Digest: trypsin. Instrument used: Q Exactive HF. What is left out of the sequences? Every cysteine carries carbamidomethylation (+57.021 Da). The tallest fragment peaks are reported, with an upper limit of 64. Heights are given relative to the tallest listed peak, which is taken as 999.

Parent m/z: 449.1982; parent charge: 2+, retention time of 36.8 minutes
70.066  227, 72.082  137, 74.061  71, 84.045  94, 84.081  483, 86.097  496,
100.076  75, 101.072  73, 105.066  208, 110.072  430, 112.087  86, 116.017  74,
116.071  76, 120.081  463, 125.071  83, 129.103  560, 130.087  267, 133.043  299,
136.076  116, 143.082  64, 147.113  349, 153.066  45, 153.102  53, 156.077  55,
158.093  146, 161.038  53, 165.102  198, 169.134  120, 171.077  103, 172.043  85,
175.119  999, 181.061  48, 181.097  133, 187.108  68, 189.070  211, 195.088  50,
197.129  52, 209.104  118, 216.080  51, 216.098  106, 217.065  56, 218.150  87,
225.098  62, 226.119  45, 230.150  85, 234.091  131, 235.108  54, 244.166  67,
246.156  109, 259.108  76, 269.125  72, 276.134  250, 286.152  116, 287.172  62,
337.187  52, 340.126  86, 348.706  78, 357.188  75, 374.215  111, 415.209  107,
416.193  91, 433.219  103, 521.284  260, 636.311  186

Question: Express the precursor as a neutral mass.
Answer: 896.382 Da [(m/z − 1.00728) × 2].

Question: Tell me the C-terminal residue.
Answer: The residue is arginine (R).

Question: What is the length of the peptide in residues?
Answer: Residues: 7.

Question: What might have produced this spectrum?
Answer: CTDFQAR
Match confidence: near certain, 99%
Not ruled out: -

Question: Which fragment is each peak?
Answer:
- 175.119: y1
- 246.156: y2
- 374.215: y3
- 521.284: y4
- 636.311: y5
- 158.093: y1-NH3
- 357.188: y3-NH3
- 133.043: a1
- 234.091: a2
- 74.061: immonium T
- 84.045: immonium Q-NH3
- 101.072: immonium Q
- 112.087: immonium R-NH3
- 120.081: immonium F

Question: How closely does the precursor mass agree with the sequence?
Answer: The theoretical m/z is 449.1978, which gives an error of +0.9 ppm.

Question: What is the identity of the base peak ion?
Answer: The m/z 175.119 peak is y1, meaning the last residue (R), charge 1+.